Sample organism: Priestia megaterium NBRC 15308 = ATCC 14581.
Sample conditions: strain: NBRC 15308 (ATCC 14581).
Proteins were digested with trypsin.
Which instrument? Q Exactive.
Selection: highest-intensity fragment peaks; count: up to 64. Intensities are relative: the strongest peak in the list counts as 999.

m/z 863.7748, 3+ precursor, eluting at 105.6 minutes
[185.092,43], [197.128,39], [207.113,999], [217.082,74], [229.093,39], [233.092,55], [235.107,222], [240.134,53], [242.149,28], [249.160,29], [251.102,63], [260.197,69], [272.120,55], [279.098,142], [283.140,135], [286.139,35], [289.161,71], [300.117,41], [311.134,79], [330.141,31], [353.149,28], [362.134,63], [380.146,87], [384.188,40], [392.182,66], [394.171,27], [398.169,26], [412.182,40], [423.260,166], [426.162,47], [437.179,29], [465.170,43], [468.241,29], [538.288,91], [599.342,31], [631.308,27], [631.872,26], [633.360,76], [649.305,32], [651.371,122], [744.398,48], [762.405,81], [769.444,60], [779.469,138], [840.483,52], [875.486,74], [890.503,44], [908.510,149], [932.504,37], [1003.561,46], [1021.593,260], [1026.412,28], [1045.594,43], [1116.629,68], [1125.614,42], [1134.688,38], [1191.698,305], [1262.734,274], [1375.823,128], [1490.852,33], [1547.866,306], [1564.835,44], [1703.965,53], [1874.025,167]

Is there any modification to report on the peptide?
Nope.

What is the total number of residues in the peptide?
24 residues in total.

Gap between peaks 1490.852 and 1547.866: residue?
The residue mass of glycine (G) is 57.021, which matches the gap of 57.014.

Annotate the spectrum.
mz,ion
260.197,y2 +LK
423.260,y3 +Y
538.288,y4 +D
651.371,y5 +L
779.469,y6 +K
908.510,y7 +E
1021.593,y8 +I
1134.688,y9 +I
1191.698,y10 +G
1262.734,y11 +A
631.872,y11++
1375.823,y12 +I
1490.852,y13 +D
1547.866,y14 +G
1703.965,y16 +GV
235.107,b2 +SF
398.169,b3 +Y
633.360,y5-H2O
890.503,y7-H2O
207.113,a2
217.082,internal DT
229.093,internal GNG
242.149,internal IAG
251.102,internal YD-CO
279.098,internal YD
286.139,internal GDI
330.141,internal TGNG
362.134,internal YDT-H2O
380.146,internal YDT
392.182,internal LDY

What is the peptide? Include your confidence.
SFYDTTGNGVGDIAGIIEKLDYLK
Certainty: 0.99

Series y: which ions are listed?
y2, y3, y4, y5, y6, y7, y8, y9, y10, y11, y12, y13, y14 and y16.

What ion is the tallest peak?
m/z 207.113 represents a2, namely the first 2 residues (SF), charge 1+, minus CO.

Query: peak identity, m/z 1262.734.
For m/z 1262.734, the assignment is y11: the last 11 residues (AGIIEKLDYLK), charge 1+.